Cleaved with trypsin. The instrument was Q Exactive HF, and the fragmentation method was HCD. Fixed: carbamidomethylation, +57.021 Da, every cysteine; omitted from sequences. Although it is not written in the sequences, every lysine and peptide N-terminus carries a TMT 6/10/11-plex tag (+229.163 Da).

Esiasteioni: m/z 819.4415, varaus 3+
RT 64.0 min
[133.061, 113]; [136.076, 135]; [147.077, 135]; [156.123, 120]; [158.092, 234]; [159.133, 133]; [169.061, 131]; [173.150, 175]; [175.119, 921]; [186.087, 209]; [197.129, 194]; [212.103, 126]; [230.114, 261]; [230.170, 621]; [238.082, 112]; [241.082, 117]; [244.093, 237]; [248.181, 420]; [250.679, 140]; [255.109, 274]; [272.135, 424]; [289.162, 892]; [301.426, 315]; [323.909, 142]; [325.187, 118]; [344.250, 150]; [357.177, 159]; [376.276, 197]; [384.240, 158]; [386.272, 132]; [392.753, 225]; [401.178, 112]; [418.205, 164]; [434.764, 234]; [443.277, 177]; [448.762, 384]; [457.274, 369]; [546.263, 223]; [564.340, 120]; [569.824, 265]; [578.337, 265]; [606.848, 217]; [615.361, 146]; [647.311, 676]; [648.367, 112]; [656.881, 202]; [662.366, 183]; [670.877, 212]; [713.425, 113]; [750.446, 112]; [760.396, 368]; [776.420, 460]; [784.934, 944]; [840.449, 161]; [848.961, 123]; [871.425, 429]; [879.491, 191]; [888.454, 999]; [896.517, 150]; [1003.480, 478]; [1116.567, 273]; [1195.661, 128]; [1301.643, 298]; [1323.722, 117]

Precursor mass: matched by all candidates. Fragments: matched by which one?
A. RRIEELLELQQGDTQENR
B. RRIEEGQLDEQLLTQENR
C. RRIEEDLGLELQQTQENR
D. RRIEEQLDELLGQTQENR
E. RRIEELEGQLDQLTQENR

Best fit: E

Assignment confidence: 99%
Annotation:
- y1-NH3, 158.092
- y1, 175.119
- int. GQ, 186.087
- int. TQ-H2O, 212.103
- int. TQ, 230.114
- whole tag, 230.170
- int. DQ, 244.093
- y2-NH3, 272.135
- y2, 289.162
- int. QLD, 357.177
- b4-NH3^2, 384.240
- b1, 386.272
- b4^2, 392.753
- y3-NH3, 401.178
- y3, 418.205
- b5-NH3^2, 448.762
- b5^2, 457.274
- y4, 546.263
- b7-NH3^2, 569.824
- b7^2, 578.337
- b8^2, 606.848
- y5, 647.311
- b9-NH3^2, 662.366
- b9^2, 670.877
- y6, 760.396
- b11-NH3^2, 776.420
- b11^2, 784.934
- b12-NH3^2, 840.449
- b12^2, 848.961
- y7-NH3, 871.425
- y7, 888.454
- b5-NH3, 896.517
- y8, 1003.480
- y9, 1116.567
- b8-NH3, 1195.661
- y11, 1301.643
- b9-NH3, 1323.722